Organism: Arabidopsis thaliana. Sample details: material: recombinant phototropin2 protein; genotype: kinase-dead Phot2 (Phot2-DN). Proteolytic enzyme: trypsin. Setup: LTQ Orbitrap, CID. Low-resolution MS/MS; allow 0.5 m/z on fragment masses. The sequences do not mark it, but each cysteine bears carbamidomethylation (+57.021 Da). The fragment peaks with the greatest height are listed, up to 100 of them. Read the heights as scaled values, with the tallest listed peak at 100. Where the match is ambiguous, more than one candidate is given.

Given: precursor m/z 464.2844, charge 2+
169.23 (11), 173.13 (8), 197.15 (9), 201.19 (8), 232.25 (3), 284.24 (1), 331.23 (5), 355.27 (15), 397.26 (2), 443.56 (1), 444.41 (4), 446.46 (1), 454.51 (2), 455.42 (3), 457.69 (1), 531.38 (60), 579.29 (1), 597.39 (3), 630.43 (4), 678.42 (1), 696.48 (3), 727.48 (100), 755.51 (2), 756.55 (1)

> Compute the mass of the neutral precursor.
926.554 Da, found by subtracting 1.00728 from the m/z and multiplying the difference by 2.

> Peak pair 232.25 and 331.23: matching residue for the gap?
Delta = 98.98; match: valine (V) (residue mass 99.07).

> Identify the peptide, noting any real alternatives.
SIPVSLVGR - 0.99

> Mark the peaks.
y2 +GR = 232.25; y3 +V = 331.23; y4 +L = 444.41; y5 +S = 531.38; y6 +V = 630.43; y7 +P = 727.48; b2 +SI = 201.19; b4 +PV = 397.26; b6 +SL = 597.39; b7 +V = 696.48; y7-H2O++ = 355.27; b7-H2O = 678.42; a2 = 173.13; p-H2O++ = 455.42

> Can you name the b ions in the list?
b2, b4, b6 and b7.

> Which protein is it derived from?
Phototropin-2 (PHOT2, P93025), residues 826 to 834; the same sequence is also encoded elsewhere (other genes: 1).